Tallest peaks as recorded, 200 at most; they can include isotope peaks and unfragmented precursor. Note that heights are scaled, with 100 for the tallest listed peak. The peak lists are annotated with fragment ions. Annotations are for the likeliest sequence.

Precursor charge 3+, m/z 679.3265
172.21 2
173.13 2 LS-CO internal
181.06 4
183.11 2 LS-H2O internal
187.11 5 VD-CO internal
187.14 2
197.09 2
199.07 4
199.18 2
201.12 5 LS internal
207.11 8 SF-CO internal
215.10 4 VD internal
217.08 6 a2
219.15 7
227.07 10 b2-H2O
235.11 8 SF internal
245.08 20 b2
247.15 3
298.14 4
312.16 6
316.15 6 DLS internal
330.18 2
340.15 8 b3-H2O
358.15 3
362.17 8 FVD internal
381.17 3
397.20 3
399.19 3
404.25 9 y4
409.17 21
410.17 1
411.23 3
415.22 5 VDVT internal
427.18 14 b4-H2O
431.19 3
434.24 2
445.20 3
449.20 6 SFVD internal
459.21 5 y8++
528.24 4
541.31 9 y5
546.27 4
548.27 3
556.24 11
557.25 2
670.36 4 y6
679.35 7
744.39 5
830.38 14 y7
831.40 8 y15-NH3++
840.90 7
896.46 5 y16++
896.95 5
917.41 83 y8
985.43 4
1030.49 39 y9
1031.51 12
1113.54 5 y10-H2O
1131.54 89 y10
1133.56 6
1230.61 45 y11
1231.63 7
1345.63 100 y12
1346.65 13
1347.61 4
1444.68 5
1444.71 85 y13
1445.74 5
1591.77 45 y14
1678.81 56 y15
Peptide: EDLSFVDVTLSC(cam)EHGSLK
Confidence: confident, 99%
Mods: carbamidomethylation on C12
Monoisotopic mass: 2034.9568 Da
Bond coverage: 13 of 17
From protein: Pipsqueak, isoform O (psq, A0A6M3Q7H0)
Residues: 30-47
Organism: Drosophila melanogaster
Order taken from the database: E1-D2, G15-K18

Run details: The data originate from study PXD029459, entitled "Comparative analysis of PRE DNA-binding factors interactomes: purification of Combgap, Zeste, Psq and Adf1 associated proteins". Biological source: Drosophila melanogaster. Proteolytic enzyme: trypsin. The experiment used Orbitrap Fusion Lumos as its mass spectrometer.